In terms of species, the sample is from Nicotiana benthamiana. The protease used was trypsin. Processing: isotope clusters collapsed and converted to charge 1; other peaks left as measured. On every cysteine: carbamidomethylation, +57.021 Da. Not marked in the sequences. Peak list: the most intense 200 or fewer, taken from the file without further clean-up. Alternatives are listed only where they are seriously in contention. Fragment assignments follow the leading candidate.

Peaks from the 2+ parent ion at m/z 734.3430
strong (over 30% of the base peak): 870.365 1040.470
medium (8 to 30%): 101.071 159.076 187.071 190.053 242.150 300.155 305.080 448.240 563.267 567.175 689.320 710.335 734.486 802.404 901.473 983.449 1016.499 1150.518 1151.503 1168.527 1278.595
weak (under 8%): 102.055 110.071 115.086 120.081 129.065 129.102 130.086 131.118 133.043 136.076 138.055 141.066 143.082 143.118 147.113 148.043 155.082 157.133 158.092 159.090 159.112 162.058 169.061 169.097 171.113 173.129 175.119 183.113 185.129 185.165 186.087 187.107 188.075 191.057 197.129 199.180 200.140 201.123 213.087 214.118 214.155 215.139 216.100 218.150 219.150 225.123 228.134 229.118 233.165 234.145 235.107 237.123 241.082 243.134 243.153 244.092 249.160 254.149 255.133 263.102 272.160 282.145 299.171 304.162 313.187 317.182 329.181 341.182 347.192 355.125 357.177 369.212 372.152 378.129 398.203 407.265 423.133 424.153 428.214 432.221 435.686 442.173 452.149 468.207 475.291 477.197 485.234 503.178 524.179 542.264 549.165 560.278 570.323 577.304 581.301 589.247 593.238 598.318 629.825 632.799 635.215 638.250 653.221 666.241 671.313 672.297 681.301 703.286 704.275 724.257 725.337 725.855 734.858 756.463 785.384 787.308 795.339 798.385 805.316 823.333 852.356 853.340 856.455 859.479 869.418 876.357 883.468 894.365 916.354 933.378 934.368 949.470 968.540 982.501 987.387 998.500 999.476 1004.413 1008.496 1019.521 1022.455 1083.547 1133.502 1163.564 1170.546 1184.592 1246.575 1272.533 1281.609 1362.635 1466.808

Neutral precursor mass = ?
From (m/z − 1.00728) × 2 we get 1466.671 Da.

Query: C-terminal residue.
Lysine, symbol K.

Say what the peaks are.
147.11 y1
218.15 y2
347.19 y3
448.24 y4
563.27 y5
710.34 y6
870.37 y7
435.69 y7++
983.45 y8
1040.47 y9
1168.53 y10
1281.61 y11
187.07 b2
300.16 b3
428.21 b4
485.23 b5
598.32 b6
129.10 y1-H2O
130.09 y1-NH3
200.14 y2-H2O
201.12 y2-NH3
329.18 y3-H2O
852.36 y7-H2O
853.34 y7-NH3
1022.46 y9-H2O
1150.52 y10-H2O
1151.50 y10-NH3
632.80 y11-NH3++
169.06 b2-H2O
282.15 b3-H2O
468.21 b5-NH3
159.08 a2
272.16 a3
570.32 a6
725.34 precursor-H2O++
143.12 internal GL-CO
157.13 internal AL-CO
158.09 internal QG-CO
171.11 internal GL
185.13 internal AL
186.09 internal QG
214.16 internal LQ-CO
235.11 internal FD-CO
242.15 internal LQ
263.10 internal FD
299.17 internal LQG
313.19 internal ALQ
423.13 internal CFD
524.18 internal CFDT
101.07 immonium Q
102.06 immonium E
120.08 immonium F
133.04 immonium C(cam)
188.08 b2 isotope
243.15 internal LQ isotope

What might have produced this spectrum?
DALQGLCFDTEAK (99%)

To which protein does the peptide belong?
Cell wall integrity protein scw1-like (LOC104218413, A0A1U7VLH3, Nicotiana sylvestris), residues 96 to 108 (other genes whose proteins hold it: 1).